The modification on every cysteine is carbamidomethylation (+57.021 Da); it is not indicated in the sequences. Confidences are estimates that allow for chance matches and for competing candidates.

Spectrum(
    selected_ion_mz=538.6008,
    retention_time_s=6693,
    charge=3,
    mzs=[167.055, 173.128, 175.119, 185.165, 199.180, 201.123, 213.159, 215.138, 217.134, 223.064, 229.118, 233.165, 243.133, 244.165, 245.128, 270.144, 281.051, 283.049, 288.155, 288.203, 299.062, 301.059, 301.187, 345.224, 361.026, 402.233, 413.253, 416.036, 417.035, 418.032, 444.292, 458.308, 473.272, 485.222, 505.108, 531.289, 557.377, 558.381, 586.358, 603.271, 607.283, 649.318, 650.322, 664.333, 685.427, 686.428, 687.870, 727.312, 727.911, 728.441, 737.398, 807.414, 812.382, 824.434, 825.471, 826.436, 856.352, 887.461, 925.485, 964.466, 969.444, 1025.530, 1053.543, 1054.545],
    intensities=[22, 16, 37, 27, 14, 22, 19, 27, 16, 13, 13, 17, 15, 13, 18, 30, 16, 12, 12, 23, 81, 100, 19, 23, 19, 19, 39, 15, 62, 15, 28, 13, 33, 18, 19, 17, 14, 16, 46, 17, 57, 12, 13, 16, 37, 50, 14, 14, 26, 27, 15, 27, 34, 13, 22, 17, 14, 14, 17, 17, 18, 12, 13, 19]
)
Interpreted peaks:
y1: 175.119
b3-H2O: 270.144
b3: 288.155
y8^2+: 485.222
y10^2+: 607.283
y6: 727.312
y7: 856.352
y8: 969.444
Interpretation: SSLIPFLEHDDANR (confidence 85%); or another sequence or form (confidence 15%)
Modifications: none
Theoretical neutral mass: 1612.7845 Da
Mass error: -2.5 ppm
Protein match: DNA-directed RNA polymerase subunit beta (rpoB, O67762)

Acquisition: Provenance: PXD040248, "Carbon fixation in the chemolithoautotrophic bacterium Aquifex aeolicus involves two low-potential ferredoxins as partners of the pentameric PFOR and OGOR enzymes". The biological material was derived from Aquifex aeolicus. Recorded for this sample: strain: VF5; material: cells; medium: SME mineral medium with thiosulfate under H2/CO2; time: late exponential phase; extract: total protein extract (5% SDS), S-Trap digestion. enzyme=trypsin. Spectra from Q Exactive, fragmentation method HCD.